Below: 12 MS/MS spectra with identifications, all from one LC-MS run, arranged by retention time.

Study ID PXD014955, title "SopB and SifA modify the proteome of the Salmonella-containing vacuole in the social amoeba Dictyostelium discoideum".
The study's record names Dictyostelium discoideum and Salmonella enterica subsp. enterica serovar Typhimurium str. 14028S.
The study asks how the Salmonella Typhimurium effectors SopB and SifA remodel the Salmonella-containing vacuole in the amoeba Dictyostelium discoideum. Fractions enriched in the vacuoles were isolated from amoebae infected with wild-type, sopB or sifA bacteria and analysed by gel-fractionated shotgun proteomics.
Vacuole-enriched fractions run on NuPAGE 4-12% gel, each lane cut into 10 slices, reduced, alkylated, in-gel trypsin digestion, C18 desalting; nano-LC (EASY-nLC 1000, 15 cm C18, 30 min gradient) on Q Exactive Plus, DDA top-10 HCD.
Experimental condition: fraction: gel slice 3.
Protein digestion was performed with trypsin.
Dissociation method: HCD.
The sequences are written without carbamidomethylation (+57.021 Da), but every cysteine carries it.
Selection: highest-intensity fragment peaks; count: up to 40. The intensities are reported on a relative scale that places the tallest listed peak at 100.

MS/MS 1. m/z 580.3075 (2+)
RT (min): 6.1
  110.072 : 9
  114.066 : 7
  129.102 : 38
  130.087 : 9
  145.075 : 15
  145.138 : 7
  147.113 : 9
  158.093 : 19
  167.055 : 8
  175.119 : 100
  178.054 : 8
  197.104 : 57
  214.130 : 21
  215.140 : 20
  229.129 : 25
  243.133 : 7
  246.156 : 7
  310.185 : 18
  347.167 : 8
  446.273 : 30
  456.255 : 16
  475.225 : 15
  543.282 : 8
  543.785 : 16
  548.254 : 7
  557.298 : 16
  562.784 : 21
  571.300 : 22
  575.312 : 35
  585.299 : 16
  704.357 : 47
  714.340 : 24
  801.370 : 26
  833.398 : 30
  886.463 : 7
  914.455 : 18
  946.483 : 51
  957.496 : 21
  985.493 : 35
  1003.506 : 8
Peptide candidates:
1. GRLEEESIAR (0.99)
Fragment assignments:
158.093,y(1)-NH3
175.119,y(1)
197.104,b(2)-NH3
214.130,b(2)
215.140,internal-LE-CO
229.129,y(2)-NH3
243.133,internal-LE
246.156,y(2)
310.185,b(3)-NH3
446.273,y(4)
456.255,b(4)
543.282,y(9)-NH3++
557.298,y(5)-H2O
571.300,precursor-H2O++
575.312,y(5)
585.299,b(5)
704.357,y(6)
714.340,b(6)
801.370,b(7)
833.398,y(7)
886.463,a(8)
914.455,b(8)
946.483,y(8)
957.496,a(9)
985.493,b(9)

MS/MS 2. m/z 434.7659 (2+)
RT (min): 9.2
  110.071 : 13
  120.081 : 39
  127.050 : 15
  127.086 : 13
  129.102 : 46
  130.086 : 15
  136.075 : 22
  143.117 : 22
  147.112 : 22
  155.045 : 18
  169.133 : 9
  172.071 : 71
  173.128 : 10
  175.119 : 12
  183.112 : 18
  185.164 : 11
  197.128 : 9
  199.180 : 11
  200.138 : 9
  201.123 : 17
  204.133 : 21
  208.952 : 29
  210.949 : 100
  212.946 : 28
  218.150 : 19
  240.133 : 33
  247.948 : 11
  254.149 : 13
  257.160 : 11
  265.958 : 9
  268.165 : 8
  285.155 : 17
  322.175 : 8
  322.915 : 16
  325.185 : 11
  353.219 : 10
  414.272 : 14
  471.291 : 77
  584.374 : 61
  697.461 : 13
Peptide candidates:
1. GNILGPVAK (0.99)
Fragment assignments:
129.102,y(1)-H2O
130.086,y(1)-NH3
147.112,y(1)
155.045,b(2)-NH3
172.071,b(2)
200.138,y(2)-H2O
201.123,y(2)-NH3
218.150,y(2)
254.149,internal-GPV
257.160,a(3)
268.165,internal-LGP
285.155,b(3)
325.185,internal-GPVA
414.272,y(4)
471.291,y(5)
584.374,y(6)
697.461,y(7)

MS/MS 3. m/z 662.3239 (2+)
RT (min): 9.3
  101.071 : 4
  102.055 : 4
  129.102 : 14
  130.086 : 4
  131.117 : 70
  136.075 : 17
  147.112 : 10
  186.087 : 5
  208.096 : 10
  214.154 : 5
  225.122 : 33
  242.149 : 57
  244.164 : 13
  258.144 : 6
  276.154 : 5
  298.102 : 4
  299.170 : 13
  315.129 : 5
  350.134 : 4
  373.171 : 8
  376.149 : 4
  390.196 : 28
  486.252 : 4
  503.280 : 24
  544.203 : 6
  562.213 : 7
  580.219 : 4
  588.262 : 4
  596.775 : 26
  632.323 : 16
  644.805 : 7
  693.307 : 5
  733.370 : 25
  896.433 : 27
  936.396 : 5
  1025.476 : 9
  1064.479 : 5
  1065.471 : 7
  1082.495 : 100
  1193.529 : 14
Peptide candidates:
1. LQGEYTELNEK (0.99)
Fragment assignments:
101.071,Q immonium
102.055,E immonium
129.102,y(1)-H2O
130.086,y(1)-NH3
136.075,Y immonium
147.112,y(1)
186.087,internal-QG
214.154,a(2)
225.122,b(2)-NH3
242.149,b(2)
258.144,y(2)-H2O
276.154,y(2)
299.170,b(3)
315.129,internal-QGE
350.134,internal-GEY
373.171,y(3)-NH3
390.196,y(3)
486.252,y(4)-NH3
503.280,y(4)
596.775,y(10)-H2O++
632.323,y(5)
733.370,y(6)
896.433,y(7)
1025.476,y(8)
1064.479,y(9)-H2O
1065.471,y(9)-NH3
1082.495,y(9)
1193.529,y(10)-NH3

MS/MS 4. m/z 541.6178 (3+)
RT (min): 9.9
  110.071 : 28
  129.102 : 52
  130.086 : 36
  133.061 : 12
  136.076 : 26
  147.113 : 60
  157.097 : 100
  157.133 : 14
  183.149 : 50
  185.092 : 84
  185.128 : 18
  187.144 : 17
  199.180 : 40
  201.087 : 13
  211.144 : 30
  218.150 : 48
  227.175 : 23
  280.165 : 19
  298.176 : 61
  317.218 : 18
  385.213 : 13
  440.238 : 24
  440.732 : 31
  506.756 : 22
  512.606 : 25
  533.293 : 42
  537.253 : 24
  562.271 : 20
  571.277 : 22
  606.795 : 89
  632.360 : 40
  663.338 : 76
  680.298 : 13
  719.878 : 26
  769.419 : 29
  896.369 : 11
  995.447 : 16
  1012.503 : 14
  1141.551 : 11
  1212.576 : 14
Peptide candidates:
1. SPLLAEDQHVSEVAK (0.99)
Fragment assignments:
110.071,H immonium
129.102,y(1)-H2O
130.086,y(1)-NH3
147.113,y(1)
157.097,a(2)
157.133,internal-LA-CO
183.149,internal-PL-CO
185.092,b(2)
185.128,internal-LA
199.180,internal-LL-CO
201.087,internal-AE
211.144,internal-PL
218.150,y(2)
227.175,internal-LL
280.165,b(3)-H2O
298.176,b(3)
317.218,y(3)
385.213,y(7)++
440.238,y(8)-H2O++
440.732,y(8)-NH3++
506.756,y(9)++
512.606,y(14)+++
533.293,y(5)
562.271,y(10)-H2O++
571.277,y(10)++
606.795,y(11)++
632.360,y(6)
663.338,y(12)++
719.878,y(13)++
769.419,y(7)
1012.503,y(9)
1141.551,y(10)
1212.576,y(11)

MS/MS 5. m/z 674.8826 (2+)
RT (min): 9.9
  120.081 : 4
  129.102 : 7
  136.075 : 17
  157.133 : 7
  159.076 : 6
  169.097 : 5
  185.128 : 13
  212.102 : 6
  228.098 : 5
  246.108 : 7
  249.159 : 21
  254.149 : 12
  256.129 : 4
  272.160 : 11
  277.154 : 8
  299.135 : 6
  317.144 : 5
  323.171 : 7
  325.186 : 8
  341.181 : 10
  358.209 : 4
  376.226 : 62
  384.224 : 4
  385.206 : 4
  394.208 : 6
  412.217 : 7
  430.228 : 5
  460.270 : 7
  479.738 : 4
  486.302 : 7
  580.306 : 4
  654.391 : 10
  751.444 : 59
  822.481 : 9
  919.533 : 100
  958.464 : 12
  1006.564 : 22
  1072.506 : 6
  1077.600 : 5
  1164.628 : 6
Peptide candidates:
1. LASASPAPPAPITR (0.99)
Fragment assignments:
157.133,a(2)
159.076,internal-AS
169.097,internal-PA
185.128,b(2)
228.098,internal-SAS-H2O
246.108,internal-SAS
254.149,b(3)-H2O
256.129,internal-ASP
272.160,b(3)
317.144,internal-ASAS
325.186,b(4)-H2O
376.226,y(7)++
412.217,b(5)-H2O
430.228,b(5)
460.270,y(9)++
486.302,y(4)
580.306,b(7)-H2O
654.391,y(6)
751.444,y(7)
822.481,y(8)
919.533,y(9)
1006.564,y(10)
1077.600,y(11)
1164.628,y(12)

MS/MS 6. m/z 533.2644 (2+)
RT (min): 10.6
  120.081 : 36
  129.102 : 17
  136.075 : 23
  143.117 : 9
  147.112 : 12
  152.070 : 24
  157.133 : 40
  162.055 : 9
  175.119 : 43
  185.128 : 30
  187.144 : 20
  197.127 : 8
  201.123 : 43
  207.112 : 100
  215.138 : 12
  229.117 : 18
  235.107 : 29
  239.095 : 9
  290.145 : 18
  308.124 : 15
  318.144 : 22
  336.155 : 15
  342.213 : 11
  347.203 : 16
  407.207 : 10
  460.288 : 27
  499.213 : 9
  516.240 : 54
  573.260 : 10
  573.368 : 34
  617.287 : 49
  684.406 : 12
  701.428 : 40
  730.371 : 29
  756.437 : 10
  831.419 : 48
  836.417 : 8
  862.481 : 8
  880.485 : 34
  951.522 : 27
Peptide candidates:
1. SFTLTPEDR (0.99)
Fragment assignments:
120.081,F immonium
175.119,y(1)
187.144,internal-TL-CO
197.127,internal-TL-H2O
207.112,a(2)
215.138,internal-TL
235.107,b(2)
290.145,y(2)
318.144,b(3)-H2O
336.155,b(3)
407.207,y(7)-H2O++
499.213,y(4)-NH3
516.240,y(4)
617.287,y(5)
730.371,y(6)
831.419,y(7)

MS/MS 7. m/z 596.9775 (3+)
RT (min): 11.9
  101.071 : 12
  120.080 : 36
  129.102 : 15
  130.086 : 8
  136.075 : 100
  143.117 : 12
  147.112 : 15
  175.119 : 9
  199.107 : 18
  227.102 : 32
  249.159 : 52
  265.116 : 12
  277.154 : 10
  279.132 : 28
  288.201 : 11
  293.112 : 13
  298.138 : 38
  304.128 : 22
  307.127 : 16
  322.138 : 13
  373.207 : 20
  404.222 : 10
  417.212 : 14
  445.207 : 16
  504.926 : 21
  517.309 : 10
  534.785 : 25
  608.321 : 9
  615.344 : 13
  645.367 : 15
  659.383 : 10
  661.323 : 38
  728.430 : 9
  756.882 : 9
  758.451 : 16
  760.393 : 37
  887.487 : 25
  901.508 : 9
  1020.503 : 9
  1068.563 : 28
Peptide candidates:
1. LYPEAFPDQINKPEK (0.99)
Fragment assignments:
101.071,Q immonium
120.080,F immonium
129.102,y(1)-H2O
130.086,y(1)-NH3
136.075,Y immonium
147.112,y(1)
199.107,internal-PE-CO
227.102,internal-PE
249.159,a(2)
277.154,b(2)
298.138,internal-PEA
373.207,y(3)
445.207,internal-PEAF
504.926,y(13)+++
534.785,y(9)++
608.321,y(10)++
615.344,y(5)
728.430,y(6)
756.882,y(13)++
1068.563,y(9)

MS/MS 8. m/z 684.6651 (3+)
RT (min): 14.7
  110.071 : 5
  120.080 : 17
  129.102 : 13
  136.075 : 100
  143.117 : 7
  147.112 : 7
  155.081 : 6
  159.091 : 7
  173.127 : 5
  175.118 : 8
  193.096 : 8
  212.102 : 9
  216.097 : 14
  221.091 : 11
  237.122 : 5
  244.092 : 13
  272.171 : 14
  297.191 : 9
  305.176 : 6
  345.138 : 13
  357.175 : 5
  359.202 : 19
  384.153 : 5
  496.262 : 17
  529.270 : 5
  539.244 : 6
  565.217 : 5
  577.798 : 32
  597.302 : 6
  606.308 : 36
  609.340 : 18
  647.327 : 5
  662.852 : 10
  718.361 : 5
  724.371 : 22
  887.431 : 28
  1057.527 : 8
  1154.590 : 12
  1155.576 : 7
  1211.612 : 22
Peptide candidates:
1. YGYTNEIGPGLYDIHSPR (0.99)
Fragment assignments:
110.071,H immonium
136.075,Y immonium
155.081,internal-GP
175.118,y(1)
193.096,a(2)
212.102,internal-GPG
216.097,internal-TN
221.091,b(2)
244.092,internal-NE
272.171,y(2)
305.176,y(5)++
345.138,internal-TNE
357.175,internal-NEI
359.202,y(3)
384.153,b(3)
496.262,y(4)
529.270,y(9)++
577.798,y(10)++
597.302,y(11)-H2O++
606.308,y(11)++
609.340,y(5)
662.852,y(12)++
718.361,y(13)-H2O++
724.371,y(6)
887.431,y(7)
1154.590,y(10)
1211.612,y(11)

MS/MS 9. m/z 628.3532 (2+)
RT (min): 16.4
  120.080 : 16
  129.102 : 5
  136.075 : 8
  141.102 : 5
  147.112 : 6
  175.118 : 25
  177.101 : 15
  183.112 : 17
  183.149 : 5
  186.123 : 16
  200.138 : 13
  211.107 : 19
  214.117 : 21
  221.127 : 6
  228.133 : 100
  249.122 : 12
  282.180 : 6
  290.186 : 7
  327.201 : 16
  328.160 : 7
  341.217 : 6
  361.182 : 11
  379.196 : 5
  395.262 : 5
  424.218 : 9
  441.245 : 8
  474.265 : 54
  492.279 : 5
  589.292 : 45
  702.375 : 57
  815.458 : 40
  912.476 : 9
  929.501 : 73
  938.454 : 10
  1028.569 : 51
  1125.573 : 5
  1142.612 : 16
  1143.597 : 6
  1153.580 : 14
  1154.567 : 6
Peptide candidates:
1. INVNLIDLGER (0.99)
Fragment assignments:
175.118,y(1)
186.123,internal-NV-CO
200.138,a(2)
211.107,b(2)-NH3
214.117,internal-NV
228.133,b(2)
327.201,b(3)
328.160,internal-NVN
341.217,internal-NLI
361.182,y(3)
424.218,b(4)-NH3
441.245,b(4)
474.265,y(4)
589.292,y(5)
702.375,y(6)
815.458,y(7)
912.476,y(8)-NH3
929.501,y(8)
1028.569,y(9)
1142.612,y(10)

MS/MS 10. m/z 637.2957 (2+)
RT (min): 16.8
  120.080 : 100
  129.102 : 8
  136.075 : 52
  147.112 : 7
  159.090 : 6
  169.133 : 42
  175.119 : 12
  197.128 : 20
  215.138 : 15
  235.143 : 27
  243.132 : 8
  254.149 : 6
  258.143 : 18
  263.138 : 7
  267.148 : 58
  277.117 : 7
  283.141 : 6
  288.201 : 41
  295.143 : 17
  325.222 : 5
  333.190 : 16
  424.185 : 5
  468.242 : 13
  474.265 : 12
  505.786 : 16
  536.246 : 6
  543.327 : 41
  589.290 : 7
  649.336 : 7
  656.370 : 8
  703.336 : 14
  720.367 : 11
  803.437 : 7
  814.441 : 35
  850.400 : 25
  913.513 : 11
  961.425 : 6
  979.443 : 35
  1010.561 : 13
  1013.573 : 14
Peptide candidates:
1. FFEFNDADLR (0.99)
Fragment assignments:
120.080,F immonium
175.119,y(1)
267.148,a(2)
277.117,internal-FE
288.201,y(2)
295.143,b(2)
424.185,b(3)
474.265,y(4)
589.290,y(5)
703.336,y(6)
850.400,y(7)
961.425,y(8)-H2O
979.443,y(8)

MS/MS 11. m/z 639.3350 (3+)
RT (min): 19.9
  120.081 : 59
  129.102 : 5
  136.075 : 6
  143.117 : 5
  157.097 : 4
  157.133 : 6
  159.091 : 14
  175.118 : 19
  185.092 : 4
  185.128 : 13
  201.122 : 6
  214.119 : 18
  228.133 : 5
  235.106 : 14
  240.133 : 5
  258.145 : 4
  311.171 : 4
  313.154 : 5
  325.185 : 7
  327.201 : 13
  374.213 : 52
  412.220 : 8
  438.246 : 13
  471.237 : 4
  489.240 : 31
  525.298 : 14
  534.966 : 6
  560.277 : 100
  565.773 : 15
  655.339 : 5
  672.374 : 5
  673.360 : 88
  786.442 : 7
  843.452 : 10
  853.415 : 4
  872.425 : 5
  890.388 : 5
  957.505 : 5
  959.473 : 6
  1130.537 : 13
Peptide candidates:
1. SPLNLFDTANGLIADAQR (0.99)
Fragment assignments:
120.081,F immonium
157.097,a(2)
157.133,internal-IA-CO
175.118,y(1)
185.092,b(2)
185.128,internal-IA
228.133,internal-LN
325.185,internal-PLN
374.213,y(3)
412.220,b(4)
471.237,y(4)-H2O
489.240,y(4)
525.298,b(5)
560.277,y(5)
655.339,b(6)-NH3
672.374,b(6)
673.360,y(6)
786.442,y(7)
843.452,y(8)
957.505,y(9)
959.473,b(9)
1130.537,b(11)

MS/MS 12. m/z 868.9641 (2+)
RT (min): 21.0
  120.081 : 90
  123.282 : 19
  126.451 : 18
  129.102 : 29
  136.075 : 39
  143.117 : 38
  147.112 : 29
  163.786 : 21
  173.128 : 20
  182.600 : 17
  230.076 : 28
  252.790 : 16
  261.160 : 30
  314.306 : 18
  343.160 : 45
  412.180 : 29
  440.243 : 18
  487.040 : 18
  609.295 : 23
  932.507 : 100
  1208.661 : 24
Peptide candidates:
1. NDLSVYLPILYNNAK (0.90)
Fragment assignments:
129.102,y(1)-H2O
136.075,Y immonium
147.112,y(1)
230.076,b(2)
343.160,b(3)
412.180,b(4)-H2O
609.295,y(5)
932.507,y(8)
1208.661,y(10)